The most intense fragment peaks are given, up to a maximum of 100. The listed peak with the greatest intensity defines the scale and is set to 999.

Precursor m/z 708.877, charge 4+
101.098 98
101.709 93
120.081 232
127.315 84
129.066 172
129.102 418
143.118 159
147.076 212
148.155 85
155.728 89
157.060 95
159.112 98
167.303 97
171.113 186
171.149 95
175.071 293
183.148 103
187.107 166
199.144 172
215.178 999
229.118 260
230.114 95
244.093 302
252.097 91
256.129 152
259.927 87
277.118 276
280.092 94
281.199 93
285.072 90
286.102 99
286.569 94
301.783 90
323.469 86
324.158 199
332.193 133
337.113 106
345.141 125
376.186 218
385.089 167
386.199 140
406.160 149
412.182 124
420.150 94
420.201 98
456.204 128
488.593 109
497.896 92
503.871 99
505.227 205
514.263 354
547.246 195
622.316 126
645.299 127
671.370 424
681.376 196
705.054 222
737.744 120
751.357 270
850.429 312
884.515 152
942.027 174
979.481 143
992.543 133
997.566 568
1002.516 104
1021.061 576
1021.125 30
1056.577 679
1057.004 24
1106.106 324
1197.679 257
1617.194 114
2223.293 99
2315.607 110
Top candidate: SSSSSSVVAGTDSIEIKSLPTKPIEGQK [probable, 90%]
Modified residues: none
Molecular formula: C120H206N32O46
Theoretical neutral mass: 2831.4764 Da
Intensity explained: 37%
Bond coverage: 11 of 27
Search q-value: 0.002
Termini: one end was not made by the enzyme
Stretches of unproven order: S3-V7, S13-K17, S18-L19, P20-K22, P23-E25, G26-K28
Assignments:
1056.577,y20++
1021.061,y19++
997.566,y9
671.370,y6
129.102,y1-H2O
1106.106,y21++
244.093,b3-H2O
175.071,b2
1197.679,y11
147.076,a2
942.027,y17++
884.515,y16++
332.193,y3
992.543,y18++
345.141,int. AGTD
737.744,y21+++
157.060,b2-H2O
230.114,int. AGT

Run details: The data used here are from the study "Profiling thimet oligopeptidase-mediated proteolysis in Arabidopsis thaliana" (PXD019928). Taxonomy: Arabidopsis thaliana. Sample conditions: strain: Col-0; material: leaf (rosette); time: 6 weeks; extract: TCA/acetone extract, SCX peptide enrichment. The proteins were cleaved with trypsin. MS instrument: Q Exactive HF-X.